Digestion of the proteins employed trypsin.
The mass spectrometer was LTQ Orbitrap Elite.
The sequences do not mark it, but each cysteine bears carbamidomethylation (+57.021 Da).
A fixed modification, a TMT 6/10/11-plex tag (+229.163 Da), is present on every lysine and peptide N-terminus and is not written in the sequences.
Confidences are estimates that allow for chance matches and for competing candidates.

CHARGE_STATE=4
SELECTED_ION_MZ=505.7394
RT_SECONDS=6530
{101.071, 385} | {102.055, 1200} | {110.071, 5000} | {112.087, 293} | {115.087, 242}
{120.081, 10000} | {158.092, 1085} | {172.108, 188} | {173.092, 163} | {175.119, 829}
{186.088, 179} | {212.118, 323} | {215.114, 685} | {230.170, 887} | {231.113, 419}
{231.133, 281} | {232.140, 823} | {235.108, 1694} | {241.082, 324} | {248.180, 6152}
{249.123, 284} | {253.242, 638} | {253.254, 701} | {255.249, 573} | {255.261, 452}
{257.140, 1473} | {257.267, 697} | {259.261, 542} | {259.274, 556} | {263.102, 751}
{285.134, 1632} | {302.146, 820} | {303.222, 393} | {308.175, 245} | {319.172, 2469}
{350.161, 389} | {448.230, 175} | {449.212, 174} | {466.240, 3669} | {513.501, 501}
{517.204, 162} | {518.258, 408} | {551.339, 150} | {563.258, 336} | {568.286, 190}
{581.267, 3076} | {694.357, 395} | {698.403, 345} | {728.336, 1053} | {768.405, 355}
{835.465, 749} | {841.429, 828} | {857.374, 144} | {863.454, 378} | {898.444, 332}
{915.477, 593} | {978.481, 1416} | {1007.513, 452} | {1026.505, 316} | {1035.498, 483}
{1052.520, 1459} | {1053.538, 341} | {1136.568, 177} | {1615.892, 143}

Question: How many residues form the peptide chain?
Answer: Residue count: 15.

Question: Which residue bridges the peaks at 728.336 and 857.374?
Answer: The step is 129.038; glutamate (E) has residue mass 129.043 and matches it.

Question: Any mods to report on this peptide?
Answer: Negative.

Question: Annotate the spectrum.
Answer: 175.119 y1 +R | 232.140 y2 +G | 319.172 y3 +S | 466.240 y4 +F | 581.267 y5 +D | 728.336 y6 +F | 857.374 y7 +E | 308.175 b3^2+ +HFT | 863.454 b5 +TF | 978.481 b6 +D | 518.258 b7^2+ +G | 158.092 y1-17 | 215.114 y2-17 | 302.146 y3-17 | 448.230 y4-18 | 449.212 y4-17 | 563.258 y5-18 | 835.465 a5 | 186.088 int GQ | 231.113 int FT-18 | 235.108 int FS | 249.123 int FT | 263.102 int FD | 101.071 immonium Q | 102.055 immonium E | 110.071 immonium H | 112.087 immonium R-17 | 120.081 immonium F | 230.170 tag ion

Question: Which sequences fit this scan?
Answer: HFTTFDGQEFDFSGR
Conf.: high